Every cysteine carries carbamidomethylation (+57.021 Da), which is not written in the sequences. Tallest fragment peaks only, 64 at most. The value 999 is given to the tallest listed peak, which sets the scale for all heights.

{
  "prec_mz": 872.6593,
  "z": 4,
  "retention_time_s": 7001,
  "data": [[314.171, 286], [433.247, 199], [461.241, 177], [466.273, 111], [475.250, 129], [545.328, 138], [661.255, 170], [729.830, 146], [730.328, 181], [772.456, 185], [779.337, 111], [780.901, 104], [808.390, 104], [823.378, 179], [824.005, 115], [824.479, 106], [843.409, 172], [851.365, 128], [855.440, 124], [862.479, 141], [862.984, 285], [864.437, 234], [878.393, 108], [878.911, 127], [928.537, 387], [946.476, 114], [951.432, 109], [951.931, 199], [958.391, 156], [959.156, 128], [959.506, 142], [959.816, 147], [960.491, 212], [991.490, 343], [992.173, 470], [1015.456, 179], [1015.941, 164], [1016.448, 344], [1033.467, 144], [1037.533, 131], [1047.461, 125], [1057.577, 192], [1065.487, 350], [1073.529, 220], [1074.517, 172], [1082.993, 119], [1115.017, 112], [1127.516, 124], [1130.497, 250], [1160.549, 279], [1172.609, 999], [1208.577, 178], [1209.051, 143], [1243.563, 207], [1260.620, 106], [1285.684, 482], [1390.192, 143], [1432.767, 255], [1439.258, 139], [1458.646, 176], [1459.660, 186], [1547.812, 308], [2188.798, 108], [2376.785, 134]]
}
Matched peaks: {"466.273": "y3 +YKR", "843.409": "y6 +FDD", "1015.456": "y8 +GD", "1130.497": "y9 +D", "1243.563": "y10 +I", "1458.646": "y12 +SQ", "729.830": "y12++", "951.432": "y16++", "1015.941": "y17++ +E", "1065.487": "y18++ +V", "1115.017": "y19++ +V", "1073.529": "b9", "878.393": "y15-NH3++", "730.328": "y12++ isotope", "951.931": "y16++ isotope", "1016.448": "y17++ isotope", "1459.660": "y12 isotope"}
Best hit: LITETNCQLWVVEEQSVSQIDGDFDDYKR
Certainty: highly likely, 90%
Alternative assignments: -
Elemental formula: C151H231N39O54S; Theoretical neutral mass: 3486.6249 Da; Precursor mass error: -4.8 ppm; Matched intensity: 25%; Bond coverage: 11 of 28; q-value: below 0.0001; Measured neutral mass: 3486.608 Da; Order not shown by the fragments: L1-L9, E14-V17, S18-Q19, G22-D23, F24-D26, Y27-R29
Apparently also in the isolation window: VVDFIDEGVNIGLEVK, charge 2, m/z 873.46; its peaks: b3 314.171, b4 461.241, y5 545.328, y7 772.456, y13 1432.767

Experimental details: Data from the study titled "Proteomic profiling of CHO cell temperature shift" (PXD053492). The specimen is from Cricetulus griseus. The digestion used trypsin. Mass spectrometer Orbitrap Eclipse, fragmentation HCD.